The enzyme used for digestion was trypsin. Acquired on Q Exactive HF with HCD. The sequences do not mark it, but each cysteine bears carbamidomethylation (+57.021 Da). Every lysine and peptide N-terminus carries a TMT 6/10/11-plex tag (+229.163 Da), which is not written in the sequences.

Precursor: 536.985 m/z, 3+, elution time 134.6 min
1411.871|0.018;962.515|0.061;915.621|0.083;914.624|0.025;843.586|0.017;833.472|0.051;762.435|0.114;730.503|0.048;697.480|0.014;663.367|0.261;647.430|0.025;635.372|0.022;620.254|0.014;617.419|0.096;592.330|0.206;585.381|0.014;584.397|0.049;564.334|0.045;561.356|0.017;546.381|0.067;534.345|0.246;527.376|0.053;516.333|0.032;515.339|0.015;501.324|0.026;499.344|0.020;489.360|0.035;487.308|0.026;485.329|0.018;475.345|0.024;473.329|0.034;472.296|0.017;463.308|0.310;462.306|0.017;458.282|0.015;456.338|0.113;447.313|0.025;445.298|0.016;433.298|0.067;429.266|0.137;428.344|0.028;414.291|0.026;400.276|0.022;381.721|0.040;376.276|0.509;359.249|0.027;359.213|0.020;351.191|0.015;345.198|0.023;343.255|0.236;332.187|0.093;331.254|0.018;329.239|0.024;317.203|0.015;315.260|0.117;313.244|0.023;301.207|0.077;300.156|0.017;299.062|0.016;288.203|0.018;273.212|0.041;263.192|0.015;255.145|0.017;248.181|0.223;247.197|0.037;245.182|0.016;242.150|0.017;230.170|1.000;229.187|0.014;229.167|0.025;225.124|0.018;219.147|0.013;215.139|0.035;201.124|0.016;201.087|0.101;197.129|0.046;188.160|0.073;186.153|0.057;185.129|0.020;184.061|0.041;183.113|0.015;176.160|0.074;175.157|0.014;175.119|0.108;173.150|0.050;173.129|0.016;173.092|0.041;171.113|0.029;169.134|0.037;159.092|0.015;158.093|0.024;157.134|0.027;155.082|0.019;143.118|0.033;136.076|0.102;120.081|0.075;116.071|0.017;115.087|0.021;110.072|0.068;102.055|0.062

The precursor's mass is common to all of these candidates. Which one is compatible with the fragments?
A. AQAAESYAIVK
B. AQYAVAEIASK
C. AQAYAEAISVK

Selected: B, AQYAVAEIASK. Matched b and y ions by option: 4 for A, 11 for B and 5 for C.

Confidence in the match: very strong
Annotated peaks: 102.055 imm. E; 136.076 imm. Y; 230.170 cleaved tag; 242.150 internal AVA; 273.212 a1; 300.156 internal VAE; 301.207 b1; 359.249 y1-NH3; 376.276 y1; 429.266 b2; 445.298 y2-H2O; 463.308 y2; 516.333 y3-H2O; 534.345 y3; 564.334 a3; 592.330 b3; 635.372 a4; 647.430 y4; 663.367 b4; 762.435 b5; 833.472 b6; 962.515 b7